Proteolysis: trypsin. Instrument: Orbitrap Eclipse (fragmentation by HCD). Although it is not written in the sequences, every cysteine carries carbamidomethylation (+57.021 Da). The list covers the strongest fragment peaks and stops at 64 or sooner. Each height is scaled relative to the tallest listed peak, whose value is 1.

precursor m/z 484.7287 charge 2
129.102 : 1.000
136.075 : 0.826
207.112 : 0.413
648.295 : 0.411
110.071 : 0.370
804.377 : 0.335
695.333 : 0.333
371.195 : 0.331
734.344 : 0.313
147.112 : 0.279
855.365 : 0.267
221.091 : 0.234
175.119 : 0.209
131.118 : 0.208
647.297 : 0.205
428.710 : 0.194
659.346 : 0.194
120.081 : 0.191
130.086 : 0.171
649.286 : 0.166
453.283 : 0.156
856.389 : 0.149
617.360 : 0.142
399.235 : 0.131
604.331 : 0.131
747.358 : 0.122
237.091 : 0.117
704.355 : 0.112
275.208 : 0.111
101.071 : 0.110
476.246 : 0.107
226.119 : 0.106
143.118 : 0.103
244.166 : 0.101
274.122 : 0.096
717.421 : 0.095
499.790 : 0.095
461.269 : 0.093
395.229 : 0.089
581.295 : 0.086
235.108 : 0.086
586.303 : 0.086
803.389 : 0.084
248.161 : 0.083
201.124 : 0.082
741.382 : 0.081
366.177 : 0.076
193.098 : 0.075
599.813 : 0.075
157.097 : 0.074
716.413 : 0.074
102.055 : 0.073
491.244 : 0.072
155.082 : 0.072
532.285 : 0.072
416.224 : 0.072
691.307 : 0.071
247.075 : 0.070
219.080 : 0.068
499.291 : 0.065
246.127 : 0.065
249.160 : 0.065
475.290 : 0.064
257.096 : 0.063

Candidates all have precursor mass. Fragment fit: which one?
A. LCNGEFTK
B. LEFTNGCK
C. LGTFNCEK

The peptide is LCNGEFTK (A). How many b and y ions match? 7 for A, 3 for B and 2 for C.

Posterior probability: 99%
Peak assignments:
Imm-E: 102.055
Imm-F: 120.081
y1-H2O: 129.102
y1-NH3: 130.086
y1: 147.112
a2: 246.127
y2: 248.161
b2: 274.122
y3: 395.229
y5: 581.295
y6: 695.333
y7: 855.365